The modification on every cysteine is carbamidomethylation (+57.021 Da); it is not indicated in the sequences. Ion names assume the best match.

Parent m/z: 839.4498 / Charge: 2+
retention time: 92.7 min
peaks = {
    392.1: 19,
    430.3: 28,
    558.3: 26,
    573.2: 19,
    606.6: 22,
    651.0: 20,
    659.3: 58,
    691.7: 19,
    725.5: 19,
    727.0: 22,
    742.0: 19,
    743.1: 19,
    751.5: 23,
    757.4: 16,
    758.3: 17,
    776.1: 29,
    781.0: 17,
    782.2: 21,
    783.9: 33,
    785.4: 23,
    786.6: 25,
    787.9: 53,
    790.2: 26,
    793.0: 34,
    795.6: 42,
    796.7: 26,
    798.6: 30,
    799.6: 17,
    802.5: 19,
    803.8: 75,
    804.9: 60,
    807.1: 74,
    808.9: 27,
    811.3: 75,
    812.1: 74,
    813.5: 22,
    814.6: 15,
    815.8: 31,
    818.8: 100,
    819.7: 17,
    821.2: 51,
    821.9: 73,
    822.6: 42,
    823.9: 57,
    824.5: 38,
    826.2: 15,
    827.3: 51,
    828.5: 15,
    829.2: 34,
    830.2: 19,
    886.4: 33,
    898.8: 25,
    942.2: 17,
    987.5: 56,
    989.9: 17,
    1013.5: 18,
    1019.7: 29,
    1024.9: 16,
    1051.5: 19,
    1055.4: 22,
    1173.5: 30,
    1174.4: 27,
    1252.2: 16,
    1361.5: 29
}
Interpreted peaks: 430.3 = y4, 558.3 = y5 +Q, 659.3 = y6 +T, 758.3 = y7 +V, 886.4 = y8 +Q, 987.5 = y9 +T, 1173.5 = y10 +W, 725.5 = y12^2 +YL, 392.1 = b3 +LDY, 1361.5 = b11, 1174.4 = y10 iso1
Peptide matches: {"LDYLWTQVTQIAAR": 0.90}
Modified residues: none
Monoisotopic mass: 1676.8886 Da
Precursor mass error: -2.1 ppm
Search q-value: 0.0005
Residues whose order the peaks leave open: L1-D2, A12-R14

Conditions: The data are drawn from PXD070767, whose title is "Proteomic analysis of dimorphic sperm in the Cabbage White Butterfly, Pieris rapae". The biological material was derived from Pieris rapae rapae. Sample details: health: wild-caught adult male. Proteins were digested with trypsin. The fragmentation method was CID, and the measurements were made on Orbitrap Fusion Lumos. Fragments were measured at unit resolution, so match them within 0.5 m/z.